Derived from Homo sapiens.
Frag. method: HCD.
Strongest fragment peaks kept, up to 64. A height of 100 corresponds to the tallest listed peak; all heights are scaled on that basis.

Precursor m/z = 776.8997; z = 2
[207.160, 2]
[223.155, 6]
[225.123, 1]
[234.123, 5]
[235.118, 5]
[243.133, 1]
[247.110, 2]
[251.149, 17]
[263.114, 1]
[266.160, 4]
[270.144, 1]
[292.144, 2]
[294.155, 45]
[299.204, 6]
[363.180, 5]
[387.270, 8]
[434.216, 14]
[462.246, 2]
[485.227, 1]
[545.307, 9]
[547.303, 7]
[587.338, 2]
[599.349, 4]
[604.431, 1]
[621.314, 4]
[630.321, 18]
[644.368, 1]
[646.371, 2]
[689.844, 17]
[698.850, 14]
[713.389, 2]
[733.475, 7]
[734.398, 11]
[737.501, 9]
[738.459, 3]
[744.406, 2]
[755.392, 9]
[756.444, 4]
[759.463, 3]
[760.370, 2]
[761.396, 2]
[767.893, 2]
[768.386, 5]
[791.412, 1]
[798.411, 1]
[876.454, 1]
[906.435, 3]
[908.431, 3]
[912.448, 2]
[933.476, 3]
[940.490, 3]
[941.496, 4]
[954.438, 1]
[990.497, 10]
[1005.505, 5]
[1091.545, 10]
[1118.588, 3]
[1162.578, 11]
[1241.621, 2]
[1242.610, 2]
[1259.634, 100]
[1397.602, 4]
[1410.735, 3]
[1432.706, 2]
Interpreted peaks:
387.270  y3 +LVR
599.349  y5 +PD
713.389  y6 +N
876.454  y7 +Y
933.476  y8 +G
990.497  y9 +G
1091.545  y10 +T
1162.578  y11 +A
1259.634  y12 +P
630.321  y12++
698.850  y13++ +H
294.155  b2 +(+43.01)-IH
462.246  b4 +PA
954.438  b9
689.844  b13++
1241.621  y12-H2O
1242.610  y12-NH3
621.314  y12-H2O++
266.160  a2
767.893  parent-H2O++
768.386  parent-NH3++
235.118  HP internal
270.144  PAT internal
Shortlist: {"(+43.01)-IHPATGGYNPDLVR": "99%"}
Chemical formula: C68H105N21O21
Calculated monoisotopic mass: 1551.7794 Da
Error: +3.5 ppm
Explained intensity: 62%
Protein match: Filamin-B (FLNB, O75369)
Position in protein: 636-649
Observed mass: 1551.785 Da
Residues the ladder does not order: P10-D11, L12-V13